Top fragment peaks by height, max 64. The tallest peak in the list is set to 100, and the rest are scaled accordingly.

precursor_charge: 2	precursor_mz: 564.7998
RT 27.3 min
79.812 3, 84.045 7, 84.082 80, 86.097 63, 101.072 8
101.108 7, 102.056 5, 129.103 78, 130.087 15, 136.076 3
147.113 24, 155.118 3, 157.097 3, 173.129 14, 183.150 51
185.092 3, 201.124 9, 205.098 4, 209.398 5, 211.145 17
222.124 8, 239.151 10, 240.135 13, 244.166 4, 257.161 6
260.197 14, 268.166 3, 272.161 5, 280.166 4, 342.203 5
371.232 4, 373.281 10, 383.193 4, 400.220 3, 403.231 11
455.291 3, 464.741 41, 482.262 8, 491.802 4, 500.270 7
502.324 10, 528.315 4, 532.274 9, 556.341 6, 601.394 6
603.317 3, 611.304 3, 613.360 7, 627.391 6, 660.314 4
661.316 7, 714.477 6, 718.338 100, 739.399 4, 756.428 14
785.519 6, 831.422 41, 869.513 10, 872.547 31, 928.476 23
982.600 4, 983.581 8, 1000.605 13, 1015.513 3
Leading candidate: LSPLGEELRD
Probability: 99%
Mods: none
Chemical formula: C48H81N13O18
Explained intensity: 38%
Bond coverage: 7 of 9
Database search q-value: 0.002
Fragment assignments: 84.05 -> imm E-H2O, 86.10 -> imm L/I, 102.06 -> imm E, 173.13 -> a_2, 201.12 -> b_2, 268.17 -> internal PLG, 280.17 -> b_3-H2O, 403.23 -> y_3, 464.74 -> y_8 2+, 532.27 -> y_4, 661.32 -> y_5, 718.34 -> y_6, 831.42 -> y_7, 928.48 -> y_8, 1015.51 -> y_9

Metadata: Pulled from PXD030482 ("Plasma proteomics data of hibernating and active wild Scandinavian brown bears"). Taxon: Ursus arctos arctos. Sample details: material: blood plasma (EDTA); extract: 50K MWCO filter permeate. Peptides were produced with trypsin as the protease. Measured on Q Exactive HF (HCD).